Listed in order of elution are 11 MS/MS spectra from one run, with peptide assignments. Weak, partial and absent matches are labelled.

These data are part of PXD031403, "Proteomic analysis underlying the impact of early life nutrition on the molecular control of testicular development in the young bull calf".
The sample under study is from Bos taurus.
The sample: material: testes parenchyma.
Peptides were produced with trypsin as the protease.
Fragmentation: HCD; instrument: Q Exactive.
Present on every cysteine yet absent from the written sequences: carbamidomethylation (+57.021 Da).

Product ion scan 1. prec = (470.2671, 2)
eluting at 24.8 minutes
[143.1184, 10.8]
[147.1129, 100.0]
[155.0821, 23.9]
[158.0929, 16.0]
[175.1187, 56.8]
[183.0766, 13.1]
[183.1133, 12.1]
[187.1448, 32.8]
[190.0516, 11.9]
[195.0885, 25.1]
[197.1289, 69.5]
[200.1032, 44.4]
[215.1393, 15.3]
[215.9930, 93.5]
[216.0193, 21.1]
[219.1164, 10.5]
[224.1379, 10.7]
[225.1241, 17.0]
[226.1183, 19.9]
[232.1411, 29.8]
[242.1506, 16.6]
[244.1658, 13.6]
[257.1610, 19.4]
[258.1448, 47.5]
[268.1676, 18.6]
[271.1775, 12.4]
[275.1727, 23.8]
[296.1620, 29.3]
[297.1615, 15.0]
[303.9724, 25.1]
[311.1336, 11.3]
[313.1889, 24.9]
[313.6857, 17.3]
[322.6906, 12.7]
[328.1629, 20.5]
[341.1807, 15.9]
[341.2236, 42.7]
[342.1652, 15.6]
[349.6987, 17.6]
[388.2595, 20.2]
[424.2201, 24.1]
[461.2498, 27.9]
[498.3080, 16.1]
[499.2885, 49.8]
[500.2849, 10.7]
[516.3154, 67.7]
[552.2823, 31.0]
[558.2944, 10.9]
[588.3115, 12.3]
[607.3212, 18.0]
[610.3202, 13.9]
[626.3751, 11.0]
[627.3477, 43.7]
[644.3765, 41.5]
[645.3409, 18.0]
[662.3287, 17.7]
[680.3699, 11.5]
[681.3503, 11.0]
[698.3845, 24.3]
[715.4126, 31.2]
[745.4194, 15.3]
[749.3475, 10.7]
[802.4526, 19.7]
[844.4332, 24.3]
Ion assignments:
y1 147.1129
a2 155.0821
b2 183.0766
y2-H2O 257.1610
y2-NH3 258.1448
y2 275.1727
b3 311.1336
internal AQL 313.1889
y3 388.2595
b4 424.2201
y4-H2O 498.3080
y4-NH3 499.2885
y4 516.3154
b5 552.2823
Assignment: [Gln->pyro-Glu]-QAQLQIQK (prob. 75%)

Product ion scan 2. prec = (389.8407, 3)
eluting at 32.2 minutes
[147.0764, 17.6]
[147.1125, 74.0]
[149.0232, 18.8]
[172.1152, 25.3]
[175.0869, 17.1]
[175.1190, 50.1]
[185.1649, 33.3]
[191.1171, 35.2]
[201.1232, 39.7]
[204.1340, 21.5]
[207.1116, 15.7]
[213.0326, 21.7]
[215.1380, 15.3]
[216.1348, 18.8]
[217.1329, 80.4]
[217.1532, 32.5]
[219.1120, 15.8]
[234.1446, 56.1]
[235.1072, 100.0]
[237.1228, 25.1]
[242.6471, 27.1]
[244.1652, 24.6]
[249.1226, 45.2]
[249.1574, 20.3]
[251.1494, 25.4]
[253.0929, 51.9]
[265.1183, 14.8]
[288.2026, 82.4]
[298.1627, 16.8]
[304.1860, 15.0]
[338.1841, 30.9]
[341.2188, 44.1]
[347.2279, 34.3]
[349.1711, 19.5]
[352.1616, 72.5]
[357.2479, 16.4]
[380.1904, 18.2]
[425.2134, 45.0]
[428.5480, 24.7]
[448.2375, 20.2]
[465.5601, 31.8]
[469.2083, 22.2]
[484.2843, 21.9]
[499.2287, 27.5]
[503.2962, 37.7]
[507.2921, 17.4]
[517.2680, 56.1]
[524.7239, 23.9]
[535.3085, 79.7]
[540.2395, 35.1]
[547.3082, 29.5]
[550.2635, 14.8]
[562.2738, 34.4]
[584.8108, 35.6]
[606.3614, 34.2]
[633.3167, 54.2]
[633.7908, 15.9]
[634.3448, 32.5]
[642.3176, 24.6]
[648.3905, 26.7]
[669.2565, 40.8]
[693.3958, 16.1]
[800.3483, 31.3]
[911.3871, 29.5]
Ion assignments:
y1 175.1190
b2 253.0929
y2 338.1841
b3 352.1616
y3 425.2134
b4 499.2287
y4 540.2395
Assignment: DHVFEDSYR (prob. 90%)
Modified residues: none

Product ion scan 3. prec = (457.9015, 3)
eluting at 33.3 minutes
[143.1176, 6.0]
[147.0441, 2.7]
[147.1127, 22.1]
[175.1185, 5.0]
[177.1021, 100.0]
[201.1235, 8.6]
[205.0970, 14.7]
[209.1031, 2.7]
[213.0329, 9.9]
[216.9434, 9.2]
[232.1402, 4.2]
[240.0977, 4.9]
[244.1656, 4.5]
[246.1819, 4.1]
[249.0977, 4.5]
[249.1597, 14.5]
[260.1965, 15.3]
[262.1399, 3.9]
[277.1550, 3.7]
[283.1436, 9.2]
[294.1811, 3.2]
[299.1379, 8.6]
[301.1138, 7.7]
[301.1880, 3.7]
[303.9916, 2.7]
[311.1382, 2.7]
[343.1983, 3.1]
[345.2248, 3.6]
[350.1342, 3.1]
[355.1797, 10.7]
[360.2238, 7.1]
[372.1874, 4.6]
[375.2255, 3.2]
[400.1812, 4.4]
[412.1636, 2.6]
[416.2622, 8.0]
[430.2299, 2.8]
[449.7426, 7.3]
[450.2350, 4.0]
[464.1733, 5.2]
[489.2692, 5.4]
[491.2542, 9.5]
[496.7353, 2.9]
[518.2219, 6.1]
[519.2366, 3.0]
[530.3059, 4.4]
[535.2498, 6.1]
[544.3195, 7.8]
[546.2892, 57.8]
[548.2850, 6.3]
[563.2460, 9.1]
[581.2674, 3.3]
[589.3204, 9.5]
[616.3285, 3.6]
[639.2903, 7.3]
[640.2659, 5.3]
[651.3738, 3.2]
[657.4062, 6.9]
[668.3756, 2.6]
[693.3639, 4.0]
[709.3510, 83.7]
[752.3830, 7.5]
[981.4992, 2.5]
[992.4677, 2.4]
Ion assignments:
y1 147.1127
a2 249.1597
b2 277.1550
y3 375.2255
y9++ 491.2542
y6 668.3756
y9 981.4992
Assignment: YLNPTDHGVVEK (prob. 90%)
Modified residues: none
Probably mixed in: EQLQALGR (2+), giving y1 175.1185, y2 232.1402, y3 345.2248, y4 416.2622, y5 544.3195, y6 657.4062

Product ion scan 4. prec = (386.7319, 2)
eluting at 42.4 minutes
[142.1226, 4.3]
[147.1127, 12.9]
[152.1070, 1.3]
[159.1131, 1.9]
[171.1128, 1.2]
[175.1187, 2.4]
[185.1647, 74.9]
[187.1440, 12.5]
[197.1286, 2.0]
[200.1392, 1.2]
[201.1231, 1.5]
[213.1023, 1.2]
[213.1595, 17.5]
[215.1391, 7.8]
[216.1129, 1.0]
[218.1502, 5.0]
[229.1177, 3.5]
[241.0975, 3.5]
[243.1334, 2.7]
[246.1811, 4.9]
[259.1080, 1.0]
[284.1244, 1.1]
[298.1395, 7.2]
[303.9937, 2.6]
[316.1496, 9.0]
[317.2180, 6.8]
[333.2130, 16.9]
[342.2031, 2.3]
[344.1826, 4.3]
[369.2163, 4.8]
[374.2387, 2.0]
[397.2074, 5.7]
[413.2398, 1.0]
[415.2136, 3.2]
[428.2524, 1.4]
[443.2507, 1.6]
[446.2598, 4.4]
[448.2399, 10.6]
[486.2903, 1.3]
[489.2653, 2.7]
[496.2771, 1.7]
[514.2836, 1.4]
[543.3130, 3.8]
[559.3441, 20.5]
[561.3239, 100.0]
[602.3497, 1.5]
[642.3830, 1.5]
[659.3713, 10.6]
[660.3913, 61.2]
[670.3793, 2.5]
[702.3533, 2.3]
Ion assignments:
y1 147.1127
b2 171.1128
y3 317.2180
y4 374.2387
y5 489.2653
y6 602.3497
y7 659.3713
Assignment: IGIDGGLK (prob. 90%)
Modified residues: none

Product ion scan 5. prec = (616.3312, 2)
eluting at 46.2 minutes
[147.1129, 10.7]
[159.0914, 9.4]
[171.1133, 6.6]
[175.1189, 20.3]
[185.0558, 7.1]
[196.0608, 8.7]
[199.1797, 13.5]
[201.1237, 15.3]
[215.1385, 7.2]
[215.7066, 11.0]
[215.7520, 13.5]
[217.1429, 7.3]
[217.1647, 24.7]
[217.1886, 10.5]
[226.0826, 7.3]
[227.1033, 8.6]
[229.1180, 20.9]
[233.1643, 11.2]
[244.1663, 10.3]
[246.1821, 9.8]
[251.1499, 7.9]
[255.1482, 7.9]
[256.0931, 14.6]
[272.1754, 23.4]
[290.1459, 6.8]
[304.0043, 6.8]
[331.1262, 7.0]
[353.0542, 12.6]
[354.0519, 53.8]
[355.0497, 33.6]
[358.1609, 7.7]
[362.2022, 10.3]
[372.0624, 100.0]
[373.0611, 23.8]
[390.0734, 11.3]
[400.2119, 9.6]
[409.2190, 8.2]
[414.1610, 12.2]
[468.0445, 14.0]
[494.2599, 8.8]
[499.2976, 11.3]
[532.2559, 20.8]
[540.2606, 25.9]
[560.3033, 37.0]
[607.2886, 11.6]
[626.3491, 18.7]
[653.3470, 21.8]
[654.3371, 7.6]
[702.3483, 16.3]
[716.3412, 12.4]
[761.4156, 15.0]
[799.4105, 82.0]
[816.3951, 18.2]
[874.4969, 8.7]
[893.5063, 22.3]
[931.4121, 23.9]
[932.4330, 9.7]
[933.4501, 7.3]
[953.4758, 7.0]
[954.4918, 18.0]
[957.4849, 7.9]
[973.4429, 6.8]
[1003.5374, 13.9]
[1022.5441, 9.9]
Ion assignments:
y1 147.1129
a2 201.1237
b2 229.1180
b3 358.1609
y3 362.2022
b5-H2O 540.2606
y7 761.4156
y8 874.4969
b9 957.4849
y9 1003.5374
Assignment: VEELSQALSQK (prob. 90%)
Modified residues: none
Probably mixed in: IPEGPIPPSTPK (2+), giving y2 244.1663, b5 494.2599, y6 626.3491, y9 893.5063, y10 1022.5441

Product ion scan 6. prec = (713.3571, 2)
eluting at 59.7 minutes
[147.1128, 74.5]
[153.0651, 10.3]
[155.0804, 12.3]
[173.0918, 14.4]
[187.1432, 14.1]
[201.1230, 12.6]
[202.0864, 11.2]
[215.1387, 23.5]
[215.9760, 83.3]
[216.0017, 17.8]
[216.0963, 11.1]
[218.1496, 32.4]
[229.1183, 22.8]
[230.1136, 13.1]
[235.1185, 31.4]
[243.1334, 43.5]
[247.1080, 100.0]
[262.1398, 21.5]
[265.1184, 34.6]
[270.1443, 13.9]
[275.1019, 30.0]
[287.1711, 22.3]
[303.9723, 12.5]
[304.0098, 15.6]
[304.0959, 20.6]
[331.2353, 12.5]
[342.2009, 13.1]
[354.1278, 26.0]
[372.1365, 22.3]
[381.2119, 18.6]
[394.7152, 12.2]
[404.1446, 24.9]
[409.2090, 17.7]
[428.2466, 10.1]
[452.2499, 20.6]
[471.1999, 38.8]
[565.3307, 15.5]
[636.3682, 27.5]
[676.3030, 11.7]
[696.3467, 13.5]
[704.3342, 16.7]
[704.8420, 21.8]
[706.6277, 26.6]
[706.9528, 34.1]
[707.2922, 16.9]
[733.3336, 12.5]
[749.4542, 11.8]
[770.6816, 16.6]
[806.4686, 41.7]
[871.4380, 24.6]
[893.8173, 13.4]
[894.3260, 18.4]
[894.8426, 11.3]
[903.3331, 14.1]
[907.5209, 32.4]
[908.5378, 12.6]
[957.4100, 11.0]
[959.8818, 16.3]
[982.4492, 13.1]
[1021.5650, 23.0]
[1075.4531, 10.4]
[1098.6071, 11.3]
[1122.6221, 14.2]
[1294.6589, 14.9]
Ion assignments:
y1 147.1128
y2-NH3 201.1230
y2 218.1496
b3 304.0959
y3 381.2119
y4 452.2499
y5 565.3307
y6 636.3682
prec-NH3++ 704.8420
y7 749.4542
y8 806.4686
y9 907.5209
y10 1021.5650
y11 1122.6221
y13 1294.6589
Assignment: MGDTNTGLALAYAK (prob. 99%)
Modified residues: none

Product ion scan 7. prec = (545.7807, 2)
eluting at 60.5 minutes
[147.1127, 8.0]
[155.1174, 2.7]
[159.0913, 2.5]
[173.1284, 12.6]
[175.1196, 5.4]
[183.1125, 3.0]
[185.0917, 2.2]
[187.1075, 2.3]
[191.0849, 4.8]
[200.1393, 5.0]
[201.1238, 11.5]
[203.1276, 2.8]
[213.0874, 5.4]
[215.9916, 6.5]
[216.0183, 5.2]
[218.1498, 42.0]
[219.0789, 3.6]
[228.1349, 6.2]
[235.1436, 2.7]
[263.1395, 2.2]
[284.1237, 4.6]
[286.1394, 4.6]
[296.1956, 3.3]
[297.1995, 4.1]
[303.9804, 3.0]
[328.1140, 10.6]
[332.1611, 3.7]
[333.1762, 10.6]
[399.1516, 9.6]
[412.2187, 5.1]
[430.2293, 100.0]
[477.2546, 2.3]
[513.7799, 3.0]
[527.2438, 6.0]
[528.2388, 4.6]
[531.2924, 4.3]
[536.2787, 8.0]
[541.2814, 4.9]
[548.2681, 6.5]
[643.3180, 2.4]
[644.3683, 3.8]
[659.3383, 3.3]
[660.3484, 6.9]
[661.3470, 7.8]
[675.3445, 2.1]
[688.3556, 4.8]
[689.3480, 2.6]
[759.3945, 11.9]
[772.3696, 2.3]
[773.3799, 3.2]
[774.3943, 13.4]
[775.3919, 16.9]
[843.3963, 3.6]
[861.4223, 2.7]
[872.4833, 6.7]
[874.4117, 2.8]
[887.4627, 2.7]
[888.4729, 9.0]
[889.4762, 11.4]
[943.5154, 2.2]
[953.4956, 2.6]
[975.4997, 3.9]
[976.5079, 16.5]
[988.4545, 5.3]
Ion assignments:
y1 175.1196
a2 191.0849
b2 219.0789
b3 332.1611
prec-CH4SO++ 513.7799
y4 531.2924
y5 644.3683
y6 759.3945
y7 872.4833
y8 943.5154
Assignment: M[Oxidation]ALDILNER (prob. 90%)
Modified residues: oxidation on M1
Probably mixed in: LGDVYVNDAFGTAHR (3+), giving b3 286.1394, y5 541.2814, b5 548.2681, y8 874.4117, y9 988.4545

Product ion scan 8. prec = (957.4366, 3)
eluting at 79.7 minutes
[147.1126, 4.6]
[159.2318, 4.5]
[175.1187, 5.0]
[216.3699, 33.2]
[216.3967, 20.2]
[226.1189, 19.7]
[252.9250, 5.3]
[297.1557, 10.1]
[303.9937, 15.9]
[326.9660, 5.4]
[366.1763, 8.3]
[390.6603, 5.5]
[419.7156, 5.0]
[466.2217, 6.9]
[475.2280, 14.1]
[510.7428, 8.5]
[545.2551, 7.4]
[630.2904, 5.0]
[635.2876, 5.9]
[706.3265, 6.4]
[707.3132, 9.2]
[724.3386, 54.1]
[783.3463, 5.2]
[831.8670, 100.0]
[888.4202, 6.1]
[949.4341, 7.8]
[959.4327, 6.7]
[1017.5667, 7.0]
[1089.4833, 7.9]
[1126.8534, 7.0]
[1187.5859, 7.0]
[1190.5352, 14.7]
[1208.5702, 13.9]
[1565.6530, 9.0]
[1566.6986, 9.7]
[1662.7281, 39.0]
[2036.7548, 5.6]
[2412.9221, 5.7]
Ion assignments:
y1 175.1187
internal PQ 226.1189
internal APQ 297.1557
b10-H2O++ 466.2217
b10++ 475.2280
b11++ 510.7428
y8++ 545.2551
y4 630.2904
b7-H2O 635.2876
b8-H2O 706.3265
b8-NH3 707.3132
b8 724.3386
y12++ 783.3463
y13++ 831.8670
b10 949.4341
y8 1089.4833
y9 1190.5352
b13 1208.5702
y12 1565.6530
y13 1662.7281
Assignment: QSHAASAAPQASTPPDYTMAWAEYYR (prob. 90%)
Modified residues: none

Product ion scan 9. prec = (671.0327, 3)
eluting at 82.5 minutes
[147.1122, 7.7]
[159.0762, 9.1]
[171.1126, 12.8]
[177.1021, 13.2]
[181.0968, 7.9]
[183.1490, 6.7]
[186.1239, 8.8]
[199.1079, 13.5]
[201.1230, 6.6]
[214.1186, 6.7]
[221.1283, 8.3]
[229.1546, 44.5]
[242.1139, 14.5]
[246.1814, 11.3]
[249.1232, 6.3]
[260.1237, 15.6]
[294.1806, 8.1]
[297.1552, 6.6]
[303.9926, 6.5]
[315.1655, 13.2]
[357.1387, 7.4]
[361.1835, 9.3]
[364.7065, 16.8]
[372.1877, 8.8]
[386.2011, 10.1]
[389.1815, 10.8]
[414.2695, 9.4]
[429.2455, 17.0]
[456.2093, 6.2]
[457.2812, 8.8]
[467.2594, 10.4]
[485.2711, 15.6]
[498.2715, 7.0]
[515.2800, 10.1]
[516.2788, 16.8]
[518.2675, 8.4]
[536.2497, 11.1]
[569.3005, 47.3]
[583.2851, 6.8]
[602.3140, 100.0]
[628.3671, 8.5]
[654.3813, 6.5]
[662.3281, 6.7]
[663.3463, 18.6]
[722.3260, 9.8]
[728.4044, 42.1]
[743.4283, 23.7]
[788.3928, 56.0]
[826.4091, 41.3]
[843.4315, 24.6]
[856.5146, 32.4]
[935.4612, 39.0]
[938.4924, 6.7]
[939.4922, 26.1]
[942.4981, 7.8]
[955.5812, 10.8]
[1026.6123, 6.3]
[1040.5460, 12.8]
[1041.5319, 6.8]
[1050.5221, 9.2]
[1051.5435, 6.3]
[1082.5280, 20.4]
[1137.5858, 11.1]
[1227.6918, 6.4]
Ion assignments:
y6++ 364.7065
y4 518.2675
b6 654.3813
y6 728.4044
y7-NH3 826.4091
y7 843.4315
b10-H2O 938.4924
y8 942.4981
Assignment: LLEAQVASGSLVDPLTNQR (prob. 90%)
Modified residues: none
Probably mixed in: LGGSAVISLEGKPL (2+), giving b2 171.1126, y2 229.1546, b4 315.1655, b5 386.2011, y4 414.2695, b6 485.2711, y7 743.4283, y8 856.5146, y9 955.5812, y10 1026.6123, y13 1227.6918

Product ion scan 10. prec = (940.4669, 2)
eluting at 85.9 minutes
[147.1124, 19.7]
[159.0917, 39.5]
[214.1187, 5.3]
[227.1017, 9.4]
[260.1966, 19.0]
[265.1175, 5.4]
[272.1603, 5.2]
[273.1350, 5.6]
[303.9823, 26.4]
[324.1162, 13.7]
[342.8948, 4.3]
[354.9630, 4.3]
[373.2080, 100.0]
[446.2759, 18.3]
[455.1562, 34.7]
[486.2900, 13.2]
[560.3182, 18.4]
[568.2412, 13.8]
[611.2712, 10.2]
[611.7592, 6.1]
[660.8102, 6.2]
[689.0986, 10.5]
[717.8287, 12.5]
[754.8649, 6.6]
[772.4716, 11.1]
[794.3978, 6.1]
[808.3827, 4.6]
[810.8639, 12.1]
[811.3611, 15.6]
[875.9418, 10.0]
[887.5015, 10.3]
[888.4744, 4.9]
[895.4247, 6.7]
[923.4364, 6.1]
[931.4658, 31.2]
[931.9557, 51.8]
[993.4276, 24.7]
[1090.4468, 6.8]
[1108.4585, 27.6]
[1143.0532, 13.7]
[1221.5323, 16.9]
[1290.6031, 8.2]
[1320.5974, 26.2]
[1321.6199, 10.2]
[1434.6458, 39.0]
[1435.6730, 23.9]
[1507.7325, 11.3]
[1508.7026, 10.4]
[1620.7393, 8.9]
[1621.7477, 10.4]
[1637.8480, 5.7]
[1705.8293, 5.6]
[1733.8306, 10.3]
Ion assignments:
y1 147.1124
immonium W 159.0917
internal VN 214.1187
y2 260.1966
a2 265.1175
y3 446.2759
y4 560.3182
b11++ 611.2712
b12++ 660.8102
b13++ 717.8287
y6 772.4716
y14++ 794.3978
b14++ 810.8639
b14++ 13C 811.3611
y15++ 875.9418
y7 887.5015
prec-H2O++ 931.4658
prec-NH3++ 931.9557
b9 993.4276
b10-H2O 1090.4468
b10 1108.4585
b11 1221.5323
b12 1320.5974
b13 1434.6458
b14 1620.7393
b14 13C 1621.7477
b15 1733.8306
Assignment: EYTAGREADDIVNWLK (prob. 99%)
Modified residues: none

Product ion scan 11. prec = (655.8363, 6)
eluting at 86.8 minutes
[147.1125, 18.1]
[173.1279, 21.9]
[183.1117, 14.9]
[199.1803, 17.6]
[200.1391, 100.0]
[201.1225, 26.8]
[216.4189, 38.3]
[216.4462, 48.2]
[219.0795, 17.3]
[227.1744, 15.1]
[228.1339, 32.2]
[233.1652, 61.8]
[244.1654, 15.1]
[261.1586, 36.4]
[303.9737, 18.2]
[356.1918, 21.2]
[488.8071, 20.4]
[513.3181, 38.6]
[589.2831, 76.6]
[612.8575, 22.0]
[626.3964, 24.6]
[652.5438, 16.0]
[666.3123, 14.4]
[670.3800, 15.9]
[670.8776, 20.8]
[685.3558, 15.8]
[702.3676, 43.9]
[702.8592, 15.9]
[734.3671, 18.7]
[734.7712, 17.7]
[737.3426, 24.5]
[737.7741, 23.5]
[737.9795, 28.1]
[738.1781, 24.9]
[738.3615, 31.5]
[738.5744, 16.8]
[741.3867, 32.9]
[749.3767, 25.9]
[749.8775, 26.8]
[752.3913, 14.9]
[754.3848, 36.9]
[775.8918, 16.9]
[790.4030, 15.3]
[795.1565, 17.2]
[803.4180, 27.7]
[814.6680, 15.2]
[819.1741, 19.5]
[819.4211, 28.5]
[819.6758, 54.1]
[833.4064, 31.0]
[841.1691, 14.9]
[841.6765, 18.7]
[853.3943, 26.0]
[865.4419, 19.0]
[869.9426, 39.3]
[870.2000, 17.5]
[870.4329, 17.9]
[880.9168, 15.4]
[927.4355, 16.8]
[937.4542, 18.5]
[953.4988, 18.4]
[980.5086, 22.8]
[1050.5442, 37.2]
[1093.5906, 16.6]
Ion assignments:
y1 147.1125
a2 200.1391
b2 228.1339
b3 356.1918
y9++ 488.8071
y11++ 612.8575
y12++ 670.3800
y12++ 13C 670.8776
b7-NH3 737.3426
b7 754.3848
Assignment: NIQVDSPYEISRGPDELHYTYLDTFGRPVIVAHK (prob. 60%)